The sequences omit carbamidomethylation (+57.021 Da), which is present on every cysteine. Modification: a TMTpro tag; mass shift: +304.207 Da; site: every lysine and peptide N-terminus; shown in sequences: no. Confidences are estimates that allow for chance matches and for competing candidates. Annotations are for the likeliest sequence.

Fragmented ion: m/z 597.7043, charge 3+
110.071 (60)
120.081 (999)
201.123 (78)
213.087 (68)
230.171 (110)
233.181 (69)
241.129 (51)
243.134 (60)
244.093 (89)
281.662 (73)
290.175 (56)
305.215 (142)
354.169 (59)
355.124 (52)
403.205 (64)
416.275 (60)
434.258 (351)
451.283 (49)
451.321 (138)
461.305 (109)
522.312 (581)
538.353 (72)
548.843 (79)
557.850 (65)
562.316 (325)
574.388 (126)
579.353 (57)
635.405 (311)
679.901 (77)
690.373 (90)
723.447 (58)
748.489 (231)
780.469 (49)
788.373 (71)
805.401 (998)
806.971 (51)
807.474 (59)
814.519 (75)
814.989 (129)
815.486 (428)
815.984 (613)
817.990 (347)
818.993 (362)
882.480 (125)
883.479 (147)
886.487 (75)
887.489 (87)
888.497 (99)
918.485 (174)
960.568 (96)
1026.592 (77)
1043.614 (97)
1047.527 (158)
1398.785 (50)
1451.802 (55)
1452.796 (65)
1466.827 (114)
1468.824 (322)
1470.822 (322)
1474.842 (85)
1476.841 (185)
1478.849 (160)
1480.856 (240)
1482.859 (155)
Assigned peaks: 305.215: cleaved tag, 416.275: b5^2, 451.321: y1, 461.305: b2, 522.312: b7^2, 538.353: y2, 574.388: b3, 635.405: y3, 748.489: y4, 960.568: y6, 1026.592: b7-NH3, 1043.614: b7
Call: GVITRPDLPSK
Certainty: almost certain, 99%
Modifications: only the fixed ones
Elemental formula: C68[13C]14H141N17[15N]4O22
Precursor mass error: -0.0 ppm
Cleavages seen: 7 of 10
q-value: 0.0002
Source protein: Structural maintenance of chromosomes flexible hinge domain-containing protein 1 (SMCHD1, A6NHR9)
Taxon: Homo sapiens
Order taken from the database: G1-V2, T4-R5, P6-D7

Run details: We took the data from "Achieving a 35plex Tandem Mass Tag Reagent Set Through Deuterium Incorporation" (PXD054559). Source species: Homo sapiens. The sample: material: cells. Protein cleavage by trypsin. The data were collected using HCD fragmentation.